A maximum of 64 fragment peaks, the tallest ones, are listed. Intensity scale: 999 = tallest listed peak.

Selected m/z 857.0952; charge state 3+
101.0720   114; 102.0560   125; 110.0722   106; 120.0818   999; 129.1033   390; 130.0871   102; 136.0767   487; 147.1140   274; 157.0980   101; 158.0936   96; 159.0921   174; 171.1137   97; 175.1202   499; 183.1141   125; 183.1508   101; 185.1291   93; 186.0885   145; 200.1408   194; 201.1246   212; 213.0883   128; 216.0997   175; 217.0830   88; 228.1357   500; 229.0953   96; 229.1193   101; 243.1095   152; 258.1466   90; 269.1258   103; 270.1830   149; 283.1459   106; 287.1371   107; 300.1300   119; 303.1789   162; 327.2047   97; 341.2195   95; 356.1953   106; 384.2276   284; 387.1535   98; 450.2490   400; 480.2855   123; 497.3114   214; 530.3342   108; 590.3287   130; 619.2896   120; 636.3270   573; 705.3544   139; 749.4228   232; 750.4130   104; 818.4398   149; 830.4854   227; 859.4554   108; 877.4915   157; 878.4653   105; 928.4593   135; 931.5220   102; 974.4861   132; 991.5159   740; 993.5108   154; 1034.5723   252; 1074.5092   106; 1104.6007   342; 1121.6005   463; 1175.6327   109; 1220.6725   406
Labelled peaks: 101.0720 (Q immonium); 102.0560 (E immonium); 120.0818 (F immonium); 158.0936 (y1-NH3+); 159.0921 (W immonium); 175.1202 (y1+); 269.1258 (b3-H2O+); 287.1371 (b3+); 300.1300 (internal NAN); 303.1789 (y2+); 356.1953 (internal INQ); 450.2490 (y3+); 619.2896 (b6+); 636.3270 (y4+); 974.4861 (y7-NH3+); 991.5159 (y7+); 1104.6007 (y8+); 1175.6327 (y9+)
Possible sequences:
#1 ATNANFEGLFTNNAINQLWFQR	strong, 90%
Molecular formula: C116H169N33O34; Bonds covered: 9 of 21; From protein: Mitochondrial 37S ribosomal protein MRP1 (CAALFM_C301850WA, A0A1D8PJB1); Residues: 30-51; Measured neutral mass: 2568.264 Da; Order not shown by the fragments: A1-N3, A4-F6, E7-N13, N16-L18

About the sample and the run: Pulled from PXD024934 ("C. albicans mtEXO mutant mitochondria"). Sample: Candida albicans. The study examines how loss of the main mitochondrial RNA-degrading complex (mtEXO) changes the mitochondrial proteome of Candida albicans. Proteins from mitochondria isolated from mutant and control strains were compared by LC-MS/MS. Recorded for this sample: material: isolated mitochondria; extract: FASP trypsin digest. The digestion used trypsin. For these measurements the instrument was LTQ Orbitrap Elite and fragmentation was done by HCD.